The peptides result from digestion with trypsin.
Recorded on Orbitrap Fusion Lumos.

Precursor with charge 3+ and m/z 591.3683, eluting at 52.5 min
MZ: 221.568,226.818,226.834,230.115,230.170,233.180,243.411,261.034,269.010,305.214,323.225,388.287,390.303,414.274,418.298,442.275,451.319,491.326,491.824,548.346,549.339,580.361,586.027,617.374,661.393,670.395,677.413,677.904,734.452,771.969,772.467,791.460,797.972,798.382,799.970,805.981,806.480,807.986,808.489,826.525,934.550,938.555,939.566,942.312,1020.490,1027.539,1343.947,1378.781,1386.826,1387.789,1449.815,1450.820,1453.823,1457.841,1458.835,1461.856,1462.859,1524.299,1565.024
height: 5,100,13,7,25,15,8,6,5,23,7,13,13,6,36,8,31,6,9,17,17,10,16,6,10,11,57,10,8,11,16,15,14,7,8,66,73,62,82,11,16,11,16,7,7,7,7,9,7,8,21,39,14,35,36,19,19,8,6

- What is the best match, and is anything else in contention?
  (tmtpro)-LMK(tmtpro)NPEK(tmtpro), 99%

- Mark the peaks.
  451.319 y1, 580.361 y2, 677.413 y3, 791.460 y4, 677.904 y6²⁺, 418.298 b1, 549.339 b2, 491.326 b3²⁺, 548.346 b4²⁺, 661.393 b6²⁺, 390.303 a1, 305.214 whole tag

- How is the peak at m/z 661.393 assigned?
  The signal at m/z 661.393 is annotated b6²⁺: the first 6 residues (LMKNPE), charge 2+.